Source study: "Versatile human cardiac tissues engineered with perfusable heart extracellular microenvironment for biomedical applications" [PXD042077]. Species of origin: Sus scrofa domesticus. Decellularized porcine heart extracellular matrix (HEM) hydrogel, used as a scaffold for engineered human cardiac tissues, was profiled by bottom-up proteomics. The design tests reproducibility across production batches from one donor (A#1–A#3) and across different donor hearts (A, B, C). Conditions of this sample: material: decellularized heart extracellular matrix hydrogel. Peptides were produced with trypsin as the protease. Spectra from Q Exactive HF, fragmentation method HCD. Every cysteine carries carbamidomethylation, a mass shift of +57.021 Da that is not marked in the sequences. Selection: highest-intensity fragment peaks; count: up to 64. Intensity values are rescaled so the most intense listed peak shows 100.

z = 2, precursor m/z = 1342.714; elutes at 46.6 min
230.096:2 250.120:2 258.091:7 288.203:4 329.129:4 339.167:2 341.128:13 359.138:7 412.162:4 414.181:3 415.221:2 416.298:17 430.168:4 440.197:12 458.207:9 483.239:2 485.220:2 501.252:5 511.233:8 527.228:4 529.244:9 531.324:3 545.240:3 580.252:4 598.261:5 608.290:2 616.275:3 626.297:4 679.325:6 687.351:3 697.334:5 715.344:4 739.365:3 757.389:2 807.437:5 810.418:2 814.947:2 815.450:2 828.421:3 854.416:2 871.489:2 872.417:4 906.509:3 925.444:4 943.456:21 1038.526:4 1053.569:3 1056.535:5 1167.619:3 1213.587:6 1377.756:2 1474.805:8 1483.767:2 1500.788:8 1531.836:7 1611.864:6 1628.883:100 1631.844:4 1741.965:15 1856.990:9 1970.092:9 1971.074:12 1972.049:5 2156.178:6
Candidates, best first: {"APCTVSVLDIPGPPINFVFEDIRK": 0.99}
Theoretical neutral mass: 2683.4044 Da
Matched intensity: 78%
Backbone bonds with an ion: 16 of 23
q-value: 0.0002
Order not fixed by the main ion series: A1-C3, T4-V5, P14-I15, F19-E20, I22-K24
Peak annotations: 416.30: y3 | 531.32: y4 | 807.44: y6 | 906.51: y7 | 1053.57: y8 | 1167.62: y9 | 1377.76: y11 | 1474.81: y12 | 1531.84: y13 | 1628.88: y14 | 814.95: y14²⁺ | 1741.97: y15 | 871.49: y15²⁺ | 1856.99: y16 | 1970.09: y17 | 2156.18: y19 | 329.13: b3 | 529.24: b5 | 616.28: b6 | 715.34: b7 | 828.42: b8 | 943.46: b9 | 1056.54: b10 | 1631.84: b16 | 1611.86: y14-NH3 | 412.16: b4-H2O | 511.23: b5-H2O | 598.26: b6-H2O | 697.33: b7-H2O | 810.42: b8-H2O | 925.44: b9-H2O | 1038.53: b10-H2O | 501.25: a5 | 687.35: a7 | 230.10: internal PC-CO | 258.09: internal PC | 341.13: internal PCT-H2O | 359.14: internal PCT | 415.22: internal SVLD | 458.21: internal PCTV | 545.24: internal PCTVS | 815.45: y14²⁺ isotope